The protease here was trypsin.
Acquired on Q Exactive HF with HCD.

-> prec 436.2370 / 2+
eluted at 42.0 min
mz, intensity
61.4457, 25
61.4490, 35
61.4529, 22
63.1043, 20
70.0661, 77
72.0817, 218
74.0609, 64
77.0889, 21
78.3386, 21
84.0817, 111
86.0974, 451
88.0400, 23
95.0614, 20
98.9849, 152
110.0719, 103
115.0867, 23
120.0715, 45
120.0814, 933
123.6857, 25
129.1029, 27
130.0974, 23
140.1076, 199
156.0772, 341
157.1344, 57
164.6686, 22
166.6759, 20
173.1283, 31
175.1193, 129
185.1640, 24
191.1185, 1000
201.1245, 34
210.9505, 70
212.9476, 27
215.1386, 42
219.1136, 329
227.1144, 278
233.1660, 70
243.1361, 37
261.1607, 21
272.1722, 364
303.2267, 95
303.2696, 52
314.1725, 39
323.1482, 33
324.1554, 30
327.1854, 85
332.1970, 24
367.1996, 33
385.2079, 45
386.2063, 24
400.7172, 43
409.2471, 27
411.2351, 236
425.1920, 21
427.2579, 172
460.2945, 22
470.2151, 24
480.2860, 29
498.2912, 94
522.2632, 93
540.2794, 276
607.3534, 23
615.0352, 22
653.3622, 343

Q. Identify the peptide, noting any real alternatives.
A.
1. AFLEK(+56.03)AH (0.90)

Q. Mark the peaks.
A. 86.0974 -> L/I immonium, 110.0719 -> H immonium, 120.0814 -> F immonium, 156.0772 -> y1, 191.1185 -> a2, 215.1386 -> internal LE-CO, 219.1136 -> b2, 227.1144 -> y2, 233.1660 -> internal FL-CO, 243.1361 -> internal LE, 261.1607 -> internal FL, 314.1725 -> internal EK(+56.03), 327.1854 -> y5^2+, 332.1970 -> b3, 367.1996 -> internal EK(+56.03)A-H2O, 385.2079 -> internal EK(+56.03)A, 400.7172 -> y6^2+, 409.2471 -> internal LEK(+56.03)-H2O, 411.2351 -> y3, 427.2579 -> internal LEK(+56.03), 498.2912 -> internal LEK(+56.03)A, 522.2632 -> y4-H2O, 540.2794 -> y4, 653.3622 -> y5

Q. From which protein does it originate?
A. Low molecular weight phosphotyrosine protein phosphatase (ACP1, P24666), residues 152 to 158.

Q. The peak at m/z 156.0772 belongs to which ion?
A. For m/z 156.0772, the assignment is y1: the last residue (H), charge 1+.

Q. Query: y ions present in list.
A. y1, y2, y3, y4, y5 and y6.

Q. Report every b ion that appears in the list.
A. b2 and b3.